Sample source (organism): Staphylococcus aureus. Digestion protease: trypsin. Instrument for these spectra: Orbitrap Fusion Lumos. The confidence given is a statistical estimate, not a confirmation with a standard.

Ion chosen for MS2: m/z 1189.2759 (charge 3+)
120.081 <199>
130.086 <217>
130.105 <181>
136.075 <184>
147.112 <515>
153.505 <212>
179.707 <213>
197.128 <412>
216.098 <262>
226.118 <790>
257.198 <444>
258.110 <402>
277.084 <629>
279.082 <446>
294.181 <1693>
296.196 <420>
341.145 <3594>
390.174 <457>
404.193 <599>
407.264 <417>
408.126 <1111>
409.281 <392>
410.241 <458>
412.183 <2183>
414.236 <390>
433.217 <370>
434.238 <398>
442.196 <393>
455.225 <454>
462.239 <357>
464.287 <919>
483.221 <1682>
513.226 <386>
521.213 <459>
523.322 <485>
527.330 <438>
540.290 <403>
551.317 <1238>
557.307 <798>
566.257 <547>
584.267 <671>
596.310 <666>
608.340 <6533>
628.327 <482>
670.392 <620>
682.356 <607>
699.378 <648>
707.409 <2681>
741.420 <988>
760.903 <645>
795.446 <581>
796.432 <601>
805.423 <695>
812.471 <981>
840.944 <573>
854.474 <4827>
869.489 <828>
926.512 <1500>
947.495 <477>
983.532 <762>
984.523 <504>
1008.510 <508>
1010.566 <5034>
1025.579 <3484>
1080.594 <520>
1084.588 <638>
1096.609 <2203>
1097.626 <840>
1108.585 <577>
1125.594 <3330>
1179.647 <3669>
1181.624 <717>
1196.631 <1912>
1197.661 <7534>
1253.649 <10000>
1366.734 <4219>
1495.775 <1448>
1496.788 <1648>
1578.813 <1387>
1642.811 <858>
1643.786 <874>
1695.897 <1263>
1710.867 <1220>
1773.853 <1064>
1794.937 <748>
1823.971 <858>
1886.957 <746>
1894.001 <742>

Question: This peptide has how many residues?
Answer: It contains 36 residues.

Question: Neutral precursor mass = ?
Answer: 3564.806 Da, from (m/z − 1.00728) × 3.

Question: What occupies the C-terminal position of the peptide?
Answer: Lysine (K)

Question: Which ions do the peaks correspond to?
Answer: 147.112: y1, 294.181: y2, 407.264: y3, 464.287: y4, 551.317: y5, 608.340: y6, 707.409: y7, 854.474: y8, 1010.566: y10, 1125.594: y11, 1196.631: y12, 1253.649: y13, 1366.734: y14, 1495.775: y15, 1642.811: y16, 1773.853: y17, 409.281: b4, 523.322: b5, 670.392: b6, 812.471: b8, 869.489: b9, 926.512: b10, 1025.579: b11, 1096.609: b12, 1197.661: b13, 130.086: y1-NH3, 1578.813: y16-CH4SO, 795.446: b8-NH3, 1179.647: b13-H2O, 197.128: internal PV, 226.118: internal PQ, 258.110: internal DAA, 277.084: internal M[Oxidation]E, 279.082: internal MM[Oxidation], 296.196: internal PVV, 341.145: internal PQD, 404.193: internal NFAA, 408.126: internal MM[Oxidation]E, 410.241: internal PVVN, 412.183: internal PQDA, 442.196: internal TPQD, 483.221: internal PQDAA, 521.213: internal LMM[Oxidation]E, 557.307: internal PVVNF, 120.081: imm F, 1496.788: y15 isotope

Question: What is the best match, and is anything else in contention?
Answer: {"LPVVNFAAGGVATPQDAALMM[Oxidation]ELGADGVFVGSGIFK": "probable, 95%"}

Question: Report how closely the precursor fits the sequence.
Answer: Theoretical m/z 1189.2738; mass error +1.7 ppm.

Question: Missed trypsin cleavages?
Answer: No missed sites.

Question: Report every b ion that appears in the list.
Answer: b4, b5, b6, b8, b9, b10, b11, b12 and b13.